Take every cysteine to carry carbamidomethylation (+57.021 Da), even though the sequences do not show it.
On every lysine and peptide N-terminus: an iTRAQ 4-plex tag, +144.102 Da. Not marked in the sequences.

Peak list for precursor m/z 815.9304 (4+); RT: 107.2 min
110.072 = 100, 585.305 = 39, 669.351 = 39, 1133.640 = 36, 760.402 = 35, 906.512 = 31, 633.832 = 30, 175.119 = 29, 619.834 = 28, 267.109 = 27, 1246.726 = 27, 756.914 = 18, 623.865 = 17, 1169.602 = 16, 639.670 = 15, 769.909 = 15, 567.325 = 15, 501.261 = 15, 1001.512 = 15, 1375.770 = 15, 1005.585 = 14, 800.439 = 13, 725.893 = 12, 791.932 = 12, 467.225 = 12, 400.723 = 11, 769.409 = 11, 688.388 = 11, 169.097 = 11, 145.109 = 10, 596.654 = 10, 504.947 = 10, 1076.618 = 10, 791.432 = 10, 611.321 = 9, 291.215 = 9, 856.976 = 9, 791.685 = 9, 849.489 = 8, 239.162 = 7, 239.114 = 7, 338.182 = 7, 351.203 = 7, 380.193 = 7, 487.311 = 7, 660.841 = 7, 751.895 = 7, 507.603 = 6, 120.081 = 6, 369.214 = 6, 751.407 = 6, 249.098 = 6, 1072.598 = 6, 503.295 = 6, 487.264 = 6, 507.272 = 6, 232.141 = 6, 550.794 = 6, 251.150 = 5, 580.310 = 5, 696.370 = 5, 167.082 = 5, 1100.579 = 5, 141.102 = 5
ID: SVRPTDSNVS(ph)PAISIHEIGAVGATKTER (prob. 0.99)
Molecular formula: C130[13C]6H231N40[15N]2O48P
Monoisotopic mass: 3259.6806 Da
Precursor mass error: +3.7 ppm
Share of listed intensity explained: 80%
Bonds covered: 15 of 27
From protein: Phosphorylase b kinase regulatory subunit alpha, skeletal muscle isoform (Phka1, P18826)
Position in protein: 973-1000
Neutral mass: 3259.692 Da
Order taken from the database: V2-R3, P4-D6, S7-N8, S10-I13, S14-I15, A23-E27
Fragment annotation:
110.072 = 100 Imm-H, 585.305 = 39 b10-H3PO4++, 669.351 = 39 b12-H3PO4++, 1133.640 = 36 y10, 760.402 = 35 none, 906.512 = 31 y7, 633.832 = 30 b11-H3PO4++, 175.119 = 29 y1, 619.834 = 28 none, 267.109 = 27 int. HE, 1246.726 = 27 y11, 756.914 = 18 y13++, 623.865 = 17 y11++, 1169.602 = 16 b10-H3PO4, 639.670 = 15 none, 769.909 = 15 b14-H3PO4++ isotope, 567.325 = 15 y10++, 501.261 = 15 b8++, 1001.512 = 15 b8, 1375.770 = 15 y12, 1005.585 = 14 y8, 800.439 = 13 b6, 725.893 = 12 b13-H3PO4++, 791.932 = 12 p-H3PO4++++ 2nd isotope, 467.225 = 12 int. SIHE, 400.723 = 11 b6++, 769.409 = 11 b14-H3PO4++, 688.388 = 11 y12++, 169.097 = 11 int. PA, 145.109 = 10 tag ion, 596.654 = 10 none, 504.947 = 10 y13+++, 1076.618 = 10 y9, 791.432 = 10 p-H3PO4++++, 611.321 = 9 none, 291.215 = 9 none, 856.976 = 9 y15++, 791.685 = 9 p-H3PO4++++ isotope, 849.489 = 8 y6, 239.162 = 7 none, 239.114 = 7 int. HE-CO, 338.182 = 7 int. SIH, 351.203 = 7 none, 380.193 = 7 int. IHE, 487.311 = 7 b3, 660.841 = 7 none, 751.895 = 7 none, 507.603 = 6 none, 120.081 = 6 none, 369.214 = 6 int. PAIS, 751.407 = 6 none, 249.098 = 6 int. HE-H2O, 1072.598 = 6 none, 503.295 = 6 y8++, 487.264 = 6 none, 507.272 = 6 none, 232.141 = 6 b1, 550.794 = 6 b9++, 251.150 = 5 int. IH, 580.310 = 5 none, 696.370 = 5 none, 167.082 = 5 none, 1100.579 = 5 b9, 141.102 = 5 int. PA-CO

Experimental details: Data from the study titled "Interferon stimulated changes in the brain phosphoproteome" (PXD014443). The sample was obtained from Mus musculus. The sample: material: primary astrocytes; extract: singly phosphorylated peptides; fraction: 2. Proteolysis: trypsin. Acquisition was done on Q Exactive.